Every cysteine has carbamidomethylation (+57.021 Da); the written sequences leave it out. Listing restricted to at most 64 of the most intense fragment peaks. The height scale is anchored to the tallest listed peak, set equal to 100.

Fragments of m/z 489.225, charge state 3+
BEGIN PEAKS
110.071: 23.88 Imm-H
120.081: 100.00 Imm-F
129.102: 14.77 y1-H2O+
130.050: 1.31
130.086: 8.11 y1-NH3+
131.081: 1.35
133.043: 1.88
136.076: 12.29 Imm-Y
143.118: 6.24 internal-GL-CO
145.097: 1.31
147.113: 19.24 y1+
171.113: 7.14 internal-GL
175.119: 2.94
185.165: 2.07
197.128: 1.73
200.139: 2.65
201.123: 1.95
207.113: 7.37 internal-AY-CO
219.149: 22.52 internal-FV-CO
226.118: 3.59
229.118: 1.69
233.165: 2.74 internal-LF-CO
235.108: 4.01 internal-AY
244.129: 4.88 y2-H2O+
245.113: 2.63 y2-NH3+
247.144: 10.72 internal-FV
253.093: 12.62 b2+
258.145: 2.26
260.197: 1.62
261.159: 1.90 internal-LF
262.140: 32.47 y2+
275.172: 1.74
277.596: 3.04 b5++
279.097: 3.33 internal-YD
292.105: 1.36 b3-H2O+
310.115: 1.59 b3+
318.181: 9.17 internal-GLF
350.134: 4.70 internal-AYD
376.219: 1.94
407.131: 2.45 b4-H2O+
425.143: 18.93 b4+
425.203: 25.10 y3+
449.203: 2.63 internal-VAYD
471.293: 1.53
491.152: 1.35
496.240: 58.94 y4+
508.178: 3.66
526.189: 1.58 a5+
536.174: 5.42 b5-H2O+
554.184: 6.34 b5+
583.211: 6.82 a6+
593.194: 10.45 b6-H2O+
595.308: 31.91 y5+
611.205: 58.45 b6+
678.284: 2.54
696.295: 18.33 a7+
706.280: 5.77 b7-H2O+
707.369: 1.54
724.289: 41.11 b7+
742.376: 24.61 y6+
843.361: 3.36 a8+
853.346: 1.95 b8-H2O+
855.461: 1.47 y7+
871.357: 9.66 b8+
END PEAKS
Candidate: HDGDEGLFVAYDK
Confidence in the match: 99%
Close rivals: nothing close
Formula: C65H92N16O23
Theoretical neutral mass: 1464.6521 Da
Intensity explained: 94%
Order taken from the database: H1-D2

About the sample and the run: Protein digestion was performed with trypsin. Precursors were fragmented using HCD; instrument: Orbitrap Exploris 480.